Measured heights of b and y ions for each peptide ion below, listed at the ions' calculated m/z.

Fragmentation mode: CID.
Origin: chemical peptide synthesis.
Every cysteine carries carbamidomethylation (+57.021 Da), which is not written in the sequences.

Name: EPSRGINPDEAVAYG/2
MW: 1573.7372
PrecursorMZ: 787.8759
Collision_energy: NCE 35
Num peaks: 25
239.103 4 y2
310.140 5 y3
409.208 2 y4
480.245 2 y5
483.736 2 b9(2+)
527.257 2 b5
548.257 1 b10(2+)
583.775 13 b11(2+)
609.288 4 y6
631.312 2 y12(2+)
633.310 27 b12(2+)
640.341 8 b6
668.828 73 b13(2+)
674.828 3 y13(2+)
723.355 5 y14(2+)
724.315 4 y7
750.360 100 b14(2+)
754.384 16 b7
821.368 19 y8
935.411 6 y9
966.464 5 b9
1095.506 3 b10
1166.544 5 b11
1265.612 14 b12
1336.649 9 b13

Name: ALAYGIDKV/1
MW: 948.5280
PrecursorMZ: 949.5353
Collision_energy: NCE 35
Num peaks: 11
361.208 18 y3
419.229 7 b4
474.292 13 y4
476.250 45 b5
531.314 47 y5
589.334 62 b6
694.377 100 y6
704.361 48 b7
765.414 70 y7
832.456 39 b8
878.498 7 y8

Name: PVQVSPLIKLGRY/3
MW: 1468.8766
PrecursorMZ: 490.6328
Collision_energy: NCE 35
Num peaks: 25
169.595 14 y2(2+)
182.081 2 y1
197.128 12 b2
198.106 1 y3(2+)
318.695 3 y5(2+)
325.187 11 b3
375.237 2 y6(2+)
395.204 8 y3
424.255 3 b4
480.305 3 y8(2+)
481.805 1 b9(2+)
508.288 15 y4
511.287 2 b5
523.821 18 y9(2+)
538.347 2 b10(2+)
573.356 32 y10(2+)
636.383 11 y5
637.385 100 y11(2+)
644.909 2 b12(2+)
686.919 20 y12(2+)
721.424 4 b7
749.467 2 y6
834.508 3 b8
959.604 3 y8
1046.636 3 y9

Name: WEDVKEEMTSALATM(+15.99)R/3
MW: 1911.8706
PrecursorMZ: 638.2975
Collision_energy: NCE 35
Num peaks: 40
304.165 5 y5(2+)
316.129 6 b2
322.154 9 y2
329.663 1 b5(2+)
339.684 3 y6(2+)
383.200 6 y7(2+)
394.185 2 b6(2+)
423.202 56 y3
431.156 8 b3
433.724 3 y8(2+)
458.706 4 b7(2+)
494.239 100 y4
499.244 1 y9(2+)
524.226 7 b8(2+)
530.225 19 b4
563.765 9 y10(2+)
574.750 15 b9(2+)
607.323 80 y5
618.266 31 b10(2+)
628.286 10 y11(2+)
653.785 33 b11(2+)
658.320 7 b5
678.360 29 y6
692.334 10 y12(2+)
710.327 63 b12(2+)
741.868 4 y13(2+)
745.845 46 b13(2+)
765.392 19 y7
787.362 8 b6
796.369 15 b14(2+)
799.382 32 y14(2+)
863.903 7 y15(2+)
866.440 7 y8
869.887 4 b15(2+)
916.405 6 b7
997.481 1 y9
1047.445 8 b8
1148.493 5 b9
1235.525 1 b10
1306.562 5 b11

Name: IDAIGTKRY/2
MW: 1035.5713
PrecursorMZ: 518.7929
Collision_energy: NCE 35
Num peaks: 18
182.081 31 y1
229.118 17 b2
300.155 23 b3
312.677 6 y5(2+)
338.182 6 y2
369.219 11 y6(2+)
404.737 100 y7(2+)
413.239 6 b4
428.256 57 b8(2+)
462.251 29 y8(2+)
466.277 11 y3
470.261 6 b5
567.325 9 y4
624.346 66 y5
737.430 11 y6
808.468 11 y7
855.505 23 b8
923.495 6 y8

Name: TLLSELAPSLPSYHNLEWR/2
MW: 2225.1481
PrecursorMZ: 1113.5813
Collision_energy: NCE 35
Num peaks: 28
361.198 3 y2
490.241 1 y3
544.298 1 b5
657.382 2 b6
717.368 4 y5
728.419 5 b7
749.875 5 y12(2+)
785.394 3 y13(2+)
841.936 3 y14(2+)
854.427 6 y6
906.457 1 y15(2+)
912.504 1 b9
949.973 5 y16(2+)
1006.515 4 y17(2+)
1017.490 2 y7
1025.588 3 b10
1026.526 1 b18(2+)
1104.522 4 y8
1201.575 49 y9
1314.659 4 y10
1401.691 4 y11
1498.744 100 y12
1509.795 3 b14
1569.781 17 y13
1623.838 2 b15
1682.865 4 y14
1736.922 2 b16
1865.964 4 b17

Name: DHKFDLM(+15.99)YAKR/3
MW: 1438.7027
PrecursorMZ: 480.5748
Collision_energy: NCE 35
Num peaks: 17
175.119 3 y1
253.093 42 b2
303.214 6 y2
342.679 15 y5(2+)
374.251 9 y3
381.188 9 b3
399.221 82 y6(2+)
452.205 12 b7(2+)
528.257 12 b4
530.268 24 y8(2+)
533.737 3 b8(2+)
537.314 24 y4
594.316 100 y9(2+)
633.303 6 b10(2+)
643.283 18 b5
684.350 3 y5
756.367 3 b6

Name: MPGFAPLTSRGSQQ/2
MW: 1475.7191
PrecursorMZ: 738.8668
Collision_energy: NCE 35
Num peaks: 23
286.122 2 b3
433.190 5 b4
487.257 7 y9(2+)
504.228 21 b5
522.775 2 y10(2+)
575.290 2 y5
601.280 1 b6
624.820 2 y12(2+)
662.322 6 y6
665.832 8 b13(2+)
673.347 35 y13(2+)
714.364 3 b7
763.369 7 y7
815.412 1 b8
876.453 3 y8
973.506 100 y9
1044.543 30 y10
1058.545 2 b10
1191.612 3 y11
1202.599 2 b12
1248.633 6 y12
1330.657 2 b13
1345.686 1 y13

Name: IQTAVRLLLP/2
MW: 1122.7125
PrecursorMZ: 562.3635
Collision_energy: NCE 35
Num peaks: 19
229.155 30 y2
242.150 8 b2
342.239 1 y3
343.198 2 b3
391.748 2 b7(2+)
448.290 23 b8(2+)
455.323 8 y4
504.832 100 b9(2+)
505.821 37 y9(2+)
513.303 2 b5
611.424 3 y5
669.404 2 b6
710.492 1 y6
781.529 3 y7
782.488 3 b7
882.577 18 y8
895.572 58 b8
1008.656 86 b9
1010.636 1 y9

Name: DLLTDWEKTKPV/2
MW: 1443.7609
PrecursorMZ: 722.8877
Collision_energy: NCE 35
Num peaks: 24
215.139 28 y2
229.118 6 b2
342.202 7 b3
343.234 6 y3
443.250 4 b4
444.282 9 y4
501.766 3 y8(2+)
552.290 16 y9(2+)
558.277 4 b5
572.377 14 y5
608.832 25 y10(2+)
615.822 3 b10(2+)
664.348 11 b11(2+)
665.374 22 y11(2+)
701.419 8 y6
744.356 4 b6
873.399 11 b7
887.499 21 y7
1001.494 5 b8
1002.525 19 y8
1102.542 21 b9
1103.573 27 y9
1216.657 3 y10
1230.636 100 b10

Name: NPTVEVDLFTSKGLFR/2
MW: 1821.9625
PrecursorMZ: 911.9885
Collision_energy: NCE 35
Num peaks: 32
313.151 4 b3
322.187 4 y2
412.219 5 b4
435.271 3 y3
492.293 33 y4
534.814 3 y9(2+)
541.262 15 b5
592.327 2 y10(2+)
620.388 15 y5
640.330 13 b6
641.861 13 y11(2+)
706.383 10 y12(2+)
707.420 30 y6
755.357 39 b7
806.441 63 y14(2+)
808.468 55 y7
854.967 65 y15(2+)
868.441 14 b8
955.536 70 y8
1015.509 9 b9
1068.620 80 y9
1116.557 6 b10
1183.647 100 y10
1203.589 2 b11
1282.715 59 y11
1331.684 4 b12
1388.706 2 b13
1411.758 99 y12
1501.790 5 b14
1510.826 25 y13
1611.874 6 y14
1648.858 5 b15

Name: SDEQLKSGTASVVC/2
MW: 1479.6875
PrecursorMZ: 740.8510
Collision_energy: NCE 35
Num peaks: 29
278.117 38 y2
332.109 3 b3
377.185 5 y3
460.167 6 b4
464.217 16 y4
509.246 3 b10(2+)
511.271 1 y10(2+)
535.254 8 y5
552.762 5 b11(2+)
573.251 39 b5
575.300 6 y11(2+)
602.296 37 b12(2+)
636.302 10 y6
639.822 5 y12(2+)
651.830 93 b13(2+)
693.324 12 y7
697.335 10 y13(2+)
701.346 20 b6
780.356 27 y8
788.378 9 b7
845.400 7 b8
908.451 41 y9
946.448 12 b9
1017.485 49 b10
1021.535 13 y10
1104.517 19 b11
1149.593 3 y11
1203.585 100 b12
1302.654 76 b13

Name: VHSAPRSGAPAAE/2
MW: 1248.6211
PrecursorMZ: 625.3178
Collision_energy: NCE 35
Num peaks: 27
219.098 2 y2
237.135 33 b2
324.167 8 b3
324.682 3 b6(2+)
368.198 2 b7(2+)
387.187 18 y4
395.204 7 b4
432.228 3 b9(2+)
458.225 2 y5
463.738 3 y10(2+)
480.754 3 b10(2+)
507.254 7 y11(2+)
515.246 5 y6
516.273 23 b11(2+)
551.791 66 b12(2+)
575.784 40 y12(2+)
602.278 15 y7
648.358 2 b6
735.390 6 b7
758.379 2 y8
792.411 5 b8
855.432 31 y9
863.448 40 b9
926.469 23 y10
1013.501 100 y11
1031.538 3 b11
1102.575 3 b12

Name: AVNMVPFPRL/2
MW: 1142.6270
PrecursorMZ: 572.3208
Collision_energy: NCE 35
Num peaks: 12
285.156 3 b3
385.256 4 y3
416.196 11 b4
487.268 10 y8(2+)
506.773 5 b9(2+)
515.265 64 b5
532.324 1 y4
629.377 100 y5
728.445 7 y6
759.386 3 b7
859.486 1 y7
973.529 2 y8